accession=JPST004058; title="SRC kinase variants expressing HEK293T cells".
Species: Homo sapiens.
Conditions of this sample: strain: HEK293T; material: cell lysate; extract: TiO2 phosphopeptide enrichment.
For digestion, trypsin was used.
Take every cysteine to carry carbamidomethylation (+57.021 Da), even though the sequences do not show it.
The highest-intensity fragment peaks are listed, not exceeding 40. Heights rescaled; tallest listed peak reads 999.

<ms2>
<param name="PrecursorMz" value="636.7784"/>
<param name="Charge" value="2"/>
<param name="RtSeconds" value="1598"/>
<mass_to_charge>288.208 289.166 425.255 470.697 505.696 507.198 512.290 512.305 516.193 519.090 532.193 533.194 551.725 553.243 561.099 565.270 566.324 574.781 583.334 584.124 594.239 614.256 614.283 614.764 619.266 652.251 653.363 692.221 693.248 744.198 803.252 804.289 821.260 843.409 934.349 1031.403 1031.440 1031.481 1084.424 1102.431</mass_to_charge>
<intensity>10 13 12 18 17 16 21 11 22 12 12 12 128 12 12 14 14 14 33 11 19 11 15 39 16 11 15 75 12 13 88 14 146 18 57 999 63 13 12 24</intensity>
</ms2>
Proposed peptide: GLAPIECY[+79.9663]NR
Posterior probability: 0.99
Calculated mass: 1271.5370 Da
Precursor mass error: +4.1 ppm
Share of listed intensity explained: 76%
Bonds covered: 7 of 9
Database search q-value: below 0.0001
Source protein: Structural maintenance of chromosomes flexible hinge domain-containing protein 1 (SMCHD1, A6NHR9)
Species: Homo sapiens
Residues whose order the peaks leave open: G1-L2, N9-R10
Assigned peaks: y2 +NR (289.166), y3 +Y[+79.9663] (532.193), y4 +C (692.221), y5 +E (821.260), y6 +I (934.349), y7 +P (1031.403), y8 +A (1102.431), y8 2+ (551.725), y5-H2O (803.252), y7-H2O 2+ (507.198), y8-H2O (1084.424)